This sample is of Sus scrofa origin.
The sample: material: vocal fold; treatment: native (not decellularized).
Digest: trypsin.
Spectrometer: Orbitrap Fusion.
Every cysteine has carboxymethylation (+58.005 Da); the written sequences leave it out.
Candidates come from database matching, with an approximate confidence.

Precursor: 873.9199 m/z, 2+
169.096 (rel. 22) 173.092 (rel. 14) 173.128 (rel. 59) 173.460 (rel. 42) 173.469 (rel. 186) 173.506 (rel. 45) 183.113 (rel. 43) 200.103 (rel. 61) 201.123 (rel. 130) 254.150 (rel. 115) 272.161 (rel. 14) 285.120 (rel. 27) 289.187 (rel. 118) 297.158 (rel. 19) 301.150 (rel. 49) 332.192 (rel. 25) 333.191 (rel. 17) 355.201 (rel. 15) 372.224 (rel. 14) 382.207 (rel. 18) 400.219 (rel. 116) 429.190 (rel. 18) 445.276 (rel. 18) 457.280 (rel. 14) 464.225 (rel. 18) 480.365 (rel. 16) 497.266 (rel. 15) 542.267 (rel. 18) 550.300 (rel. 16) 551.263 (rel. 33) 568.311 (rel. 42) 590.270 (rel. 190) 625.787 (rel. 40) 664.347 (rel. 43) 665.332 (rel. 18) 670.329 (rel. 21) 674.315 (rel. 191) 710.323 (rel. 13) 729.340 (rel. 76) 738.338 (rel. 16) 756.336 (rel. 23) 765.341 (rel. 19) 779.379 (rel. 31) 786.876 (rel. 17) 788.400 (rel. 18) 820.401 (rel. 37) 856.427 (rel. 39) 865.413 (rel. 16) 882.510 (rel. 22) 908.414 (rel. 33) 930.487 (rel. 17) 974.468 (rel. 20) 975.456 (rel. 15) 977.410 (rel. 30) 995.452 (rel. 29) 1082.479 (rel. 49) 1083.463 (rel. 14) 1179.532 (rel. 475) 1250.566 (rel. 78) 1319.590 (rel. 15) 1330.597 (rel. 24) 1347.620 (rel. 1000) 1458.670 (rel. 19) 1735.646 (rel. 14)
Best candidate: VTAQPAPSSEDLSMASR (99%)
PTMs: none; Calculated mass: 1745.8254 Da; Precursor mass error: -0.1 ppm; Explained intensity: 78%; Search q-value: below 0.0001; Measured neutral mass: 1745.825 Da
Assignments:
169.096 (rel. 22) [internal PA] 173.092 (rel. 14) [internal TA] 173.128 (rel. 59) [a2] 173.460 (rel. 42) [?] 173.469 (rel. 186) [?] 173.506 (rel. 45) [?] 183.113 (rel. 43) [b2-H2O] 200.103 (rel. 61) [internal AQ] 201.123 (rel. 130) [b2] 254.150 (rel. 115) [b3-H2O] 272.161 (rel. 14) [b3] 285.120 (rel. 27) [?] 289.187 (rel. 118) [?] 297.158 (rel. 19) [internal AQP] 301.150 (rel. 49) [internal TAQ] 332.192 (rel. 25) [?] 333.191 (rel. 17) [y3] 355.201 (rel. 15) [?] 372.224 (rel. 14) [a4] 382.207 (rel. 18) [b4-H2O] 400.219 (rel. 116) [b4] 429.190 (rel. 18) [?] 445.276 (rel. 18) [?] 457.280 (rel. 14) [?] 464.225 (rel. 18) [y4] 480.365 (rel. 16) [?] 497.266 (rel. 15) [b5] 542.267 (rel. 18) [?] 550.300 (rel. 16) [b6-H2O] 551.263 (rel. 33) [y5] 568.311 (rel. 42) [b6] 590.270 (rel. 190) [y11^2] 625.787 (rel. 40) [y12^2] 664.347 (rel. 43) [y6] 665.332 (rel. 18) [?] 670.329 (rel. 21) [?] 674.315 (rel. 191) [y13^2] 710.323 (rel. 13) [?] 729.340 (rel. 76) [y14-H2O^2] 738.338 (rel. 16) [y14^2] 756.336 (rel. 23) [?] 765.341 (rel. 19) [y15-NH3^2] 779.379 (rel. 31) [y7] 786.876 (rel. 17) [?] 788.400 (rel. 18) [?] 820.401 (rel. 37) [?] 856.427 (rel. 39) [?] 865.413 (rel. 16) [p-NH3^2] 882.510 (rel. 22) [?] 908.414 (rel. 33) [y8] 930.487 (rel. 17) [?] 974.468 (rel. 20) [?] 975.456 (rel. 15) [?] 977.410 (rel. 30) [?] 995.452 (rel. 29) [y9] 1082.479 (rel. 49) [y10] 1083.463 (rel. 14) [?] 1179.532 (rel. 475) [y11] 1250.566 (rel. 78) [y12] 1319.590 (rel. 15) [?] 1330.597 (rel. 24) [y13-NH3] 1347.620 (rel. 1000) [y13] 1458.670 (rel. 19) [y14-NH3] 1735.646 (rel. 14) [?]